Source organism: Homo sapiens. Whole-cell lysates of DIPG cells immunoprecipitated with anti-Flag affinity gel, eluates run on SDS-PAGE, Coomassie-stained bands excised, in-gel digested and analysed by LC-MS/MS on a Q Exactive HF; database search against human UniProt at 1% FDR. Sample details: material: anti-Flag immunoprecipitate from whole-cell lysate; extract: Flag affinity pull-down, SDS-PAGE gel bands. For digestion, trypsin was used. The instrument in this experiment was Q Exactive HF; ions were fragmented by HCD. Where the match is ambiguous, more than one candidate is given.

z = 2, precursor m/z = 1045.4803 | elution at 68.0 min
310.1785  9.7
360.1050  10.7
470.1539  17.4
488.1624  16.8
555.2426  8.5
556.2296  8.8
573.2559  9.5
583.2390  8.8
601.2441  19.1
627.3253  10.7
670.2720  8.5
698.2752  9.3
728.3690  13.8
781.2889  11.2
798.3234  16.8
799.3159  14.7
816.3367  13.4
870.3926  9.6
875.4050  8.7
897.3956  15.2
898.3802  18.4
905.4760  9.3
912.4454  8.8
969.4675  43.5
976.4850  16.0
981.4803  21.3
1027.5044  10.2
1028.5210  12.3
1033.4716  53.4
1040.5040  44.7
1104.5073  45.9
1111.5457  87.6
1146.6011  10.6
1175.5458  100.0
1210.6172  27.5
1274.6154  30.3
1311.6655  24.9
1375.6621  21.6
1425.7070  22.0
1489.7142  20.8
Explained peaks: 310.18 (y2), 360.11 (int(EDD)), 470.15 (b5-H2O), 488.16 (b5), 573.26 (a6), 583.24 (b6-H2O), 601.24 (b6), 627.33 (y5), 698.28 (b7-NH3), 728.37 (y6), 798.32 (b8-H2O), 799.32 (b8-NH3), 816.34 (b8), 875.41 (y7), 897.40 (b9-H2O), 898.38 (b9-NH3), 912.45 (y8-CH4SO), 969.47 (y9-CH4SO), 1033.47 (y9), 1040.50 (y10-CH4SO), 1104.51 (y10), 1111.55 (y11-CH4SO), 1175.55 (y11), 1210.62 (y12-CH4SO), 1274.62 (y12), 1311.67 (y13-CH4SO), 1375.66 (y13), 1425.71 (y14-CH4SO), 1489.71 (y14)
Proposed peptide: GAEDDLNTVAAGTM(+15.99)TGM(+15.99)LYK 99%
Modified residues: oxidation on M14 and oxidation on M17
Chemical formula: C86H140N22O34S2
Calculated mass: 2088.9344 Da
Mass error: +5.6 ppm
Matched intensity: 85%
Precursor neutral mass: 2088.946 Da
Order not shown by the fragments: G1-D5, G12-T13, G16-L18, Y19-K20